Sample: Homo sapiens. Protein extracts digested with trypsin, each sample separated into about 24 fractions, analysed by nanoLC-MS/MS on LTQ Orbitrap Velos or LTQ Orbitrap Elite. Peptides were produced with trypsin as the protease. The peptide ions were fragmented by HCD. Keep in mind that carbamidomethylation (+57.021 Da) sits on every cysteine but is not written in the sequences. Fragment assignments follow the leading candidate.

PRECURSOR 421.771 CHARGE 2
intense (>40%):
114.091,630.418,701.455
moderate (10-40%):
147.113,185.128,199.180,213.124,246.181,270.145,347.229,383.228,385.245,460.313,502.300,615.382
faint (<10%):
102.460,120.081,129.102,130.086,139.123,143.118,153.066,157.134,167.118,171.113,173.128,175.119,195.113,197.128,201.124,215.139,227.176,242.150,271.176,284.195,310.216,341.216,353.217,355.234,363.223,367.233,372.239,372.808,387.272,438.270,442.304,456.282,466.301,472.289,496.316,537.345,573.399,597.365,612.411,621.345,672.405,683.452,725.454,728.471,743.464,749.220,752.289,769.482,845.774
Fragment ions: {"114.091": "a1+", "630.418": "y6+", "701.455": "y7+", "185.128": "a2+", "199.180": "internal IL-CO", "347.229": "y3+", "270.145": "b3+", "460.313": "y4+", "246.181": "y2+", "147.113": "y1+", "213.124": "b2+", "383.228": "b4+", "385.245": "internal GILT", "355.234": "a4+", "573.399": "y5+", "129.102": "y1-H2O+", "227.176": "internal IL", "130.086": "y1-NH3+", "195.113": "b2-H2O+", "284.195": "internal GIL", "143.118": "internal GI-CO", "215.139": "internal LT", "171.113": "internal GI", "242.150": "a3+", "173.128": "internal TV-CO", "496.316": "b5+", "201.124": "internal TV", "612.411": "y6-H2O+", "442.304": "y4-H2O+", "197.128": "internal LT-H2O", "683.452": "y7-H2O+", "597.365": "b6+"}
Best match: (ac)-VAGILTVK 99%
Mods: acetylation on the N-terminus | Chemical formula: C39H71N9O11 | Monoisotopic mass: 841.5273 Da | Protein's organism: Homo sapiens | Measured neutral mass: 841.527 Da | Residues whose order the peaks leave open: none